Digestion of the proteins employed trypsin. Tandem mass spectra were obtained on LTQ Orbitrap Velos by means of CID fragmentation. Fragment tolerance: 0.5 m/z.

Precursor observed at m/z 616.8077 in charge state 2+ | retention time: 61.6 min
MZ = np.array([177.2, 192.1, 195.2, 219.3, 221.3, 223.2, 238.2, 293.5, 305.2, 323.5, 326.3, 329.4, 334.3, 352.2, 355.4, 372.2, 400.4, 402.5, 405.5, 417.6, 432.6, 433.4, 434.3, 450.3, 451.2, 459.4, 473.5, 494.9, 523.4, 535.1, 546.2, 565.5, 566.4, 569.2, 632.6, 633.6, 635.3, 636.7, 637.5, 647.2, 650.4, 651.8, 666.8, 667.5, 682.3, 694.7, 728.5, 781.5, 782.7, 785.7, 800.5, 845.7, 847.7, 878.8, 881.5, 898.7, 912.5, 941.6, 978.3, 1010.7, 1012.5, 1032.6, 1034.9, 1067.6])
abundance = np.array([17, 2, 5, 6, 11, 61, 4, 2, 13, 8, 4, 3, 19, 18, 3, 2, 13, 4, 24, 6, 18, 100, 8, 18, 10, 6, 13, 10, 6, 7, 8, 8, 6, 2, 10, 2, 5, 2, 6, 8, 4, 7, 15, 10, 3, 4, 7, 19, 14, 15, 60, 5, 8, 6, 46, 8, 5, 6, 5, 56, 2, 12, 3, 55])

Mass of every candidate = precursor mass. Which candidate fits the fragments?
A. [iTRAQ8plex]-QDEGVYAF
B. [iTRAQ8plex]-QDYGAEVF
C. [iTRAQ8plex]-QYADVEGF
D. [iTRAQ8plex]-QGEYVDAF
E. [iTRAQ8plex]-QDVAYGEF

(C)
b and y ions with a match: 4 for A, 3 for B, 12 for C, 7 for D and 6 for E.

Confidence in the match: confident, 99%
Identified fragments:
  223.2 y2
  334.3 y3-18
  352.2 y3
  433.4 b1
  434.3 b1 13C
  650.4 b3-17
  667.5 b3
  800.5 y7
  881.5 b5
  1010.7 b6
  1067.6 b7